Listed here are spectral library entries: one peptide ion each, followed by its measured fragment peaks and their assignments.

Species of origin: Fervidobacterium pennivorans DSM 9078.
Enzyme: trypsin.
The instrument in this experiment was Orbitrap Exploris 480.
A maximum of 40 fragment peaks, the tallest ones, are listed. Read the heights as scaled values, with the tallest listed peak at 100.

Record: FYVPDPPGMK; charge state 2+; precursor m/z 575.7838
120.08	32	F immonium
127.09	6	?
129.10	41	y1-18
136.08	39	Y immonium
141.10	8	?
147.11	8	y1
169.10	12	?
175.12	9	?
186.12	71	?
187.11	10	?
213.09	7	int PD
214.12	22	?
226.55	25	?
283.14	78	a2
294.18	6	?
311.14	47	b2
371.18	11	y7^2
401.18	9	?
427.75	7	?
432.23	11	y4
492.27	5	?
511.27	11	?
529.28	100	y5
543.24	7	?
597.31	7	?
606.33	8	?
618.36	11	?
661.84	8	?
670.84	12	?
695.36	10	?
717.42	11	?
721.38	6	?
741.36	21	y7
810.38	12	?
836.42	11	?
840.43	9	y8
854.49	6	?
909.45	23	?
935.48	18	?
1022.53	15	?
Posterior probability: 99%